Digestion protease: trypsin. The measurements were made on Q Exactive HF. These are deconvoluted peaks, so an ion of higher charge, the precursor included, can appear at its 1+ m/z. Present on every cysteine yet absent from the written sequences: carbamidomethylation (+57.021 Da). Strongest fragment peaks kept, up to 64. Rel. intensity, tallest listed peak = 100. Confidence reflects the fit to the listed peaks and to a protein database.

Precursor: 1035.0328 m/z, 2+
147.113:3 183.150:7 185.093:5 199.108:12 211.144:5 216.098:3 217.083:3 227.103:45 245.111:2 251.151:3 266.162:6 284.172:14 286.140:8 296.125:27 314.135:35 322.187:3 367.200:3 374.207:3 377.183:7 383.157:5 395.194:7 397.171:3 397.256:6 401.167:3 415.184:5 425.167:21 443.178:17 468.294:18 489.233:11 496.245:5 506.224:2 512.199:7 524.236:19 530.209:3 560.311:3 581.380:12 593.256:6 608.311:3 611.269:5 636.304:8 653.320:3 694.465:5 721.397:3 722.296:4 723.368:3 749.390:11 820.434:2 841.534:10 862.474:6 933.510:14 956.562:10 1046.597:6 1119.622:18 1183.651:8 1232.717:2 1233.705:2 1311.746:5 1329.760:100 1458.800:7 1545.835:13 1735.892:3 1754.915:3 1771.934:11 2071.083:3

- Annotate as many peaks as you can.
  - 147.11: y1
- 183.15: PI-28 internal
- 185.09: SP internal
- 199.11: PE-28 internal
- 211.14: PI internal
- 217.08: ES internal
- 227.10: PE internal
- 251.15: LH internal
- 266.16: y2-18
- 284.17: y2
- 296.13: SPE-18 internal
- 314.14: SPE internal
- 322.19: ALH internal
- 367.20: a4
- 374.21: PIY internal
- 377.18: b4-18
- 395.19: b4
- 397.26: y3
- 401.17: SPES internal
- 443.18: PESE internal
- 468.29: y4
- 489.23: PIYD internal
- 496.25: a5
- 506.22: b5-18
- 524.24: b5
- 560.31: y9^2
- 581.38: y5
- 593.26: b6-18
- 611.27: b6
- 636.30: PIYDF internal
- 653.32: PESEPI internal
- 694.47: y6
- 721.40: y12-17^2
- 722.30: b7-18
- 749.39: PIYDFI internal
- 841.53: y7
- 956.56: y8
- 1119.62: y9
- 1232.72: y10
- 1311.75: y11-18
- 1329.76: y11
- 1458.80: y12
- 1545.84: y13
- 1754.92: y15-17
- 1771.93: y15

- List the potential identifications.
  {"(-17.03)-QVSPESEPIYDFIIALHK": 0.99}

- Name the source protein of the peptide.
  Dipeptidyl peptidase 3 (SMACR_04358, A0A8S9A2N1), residues 118 to 135.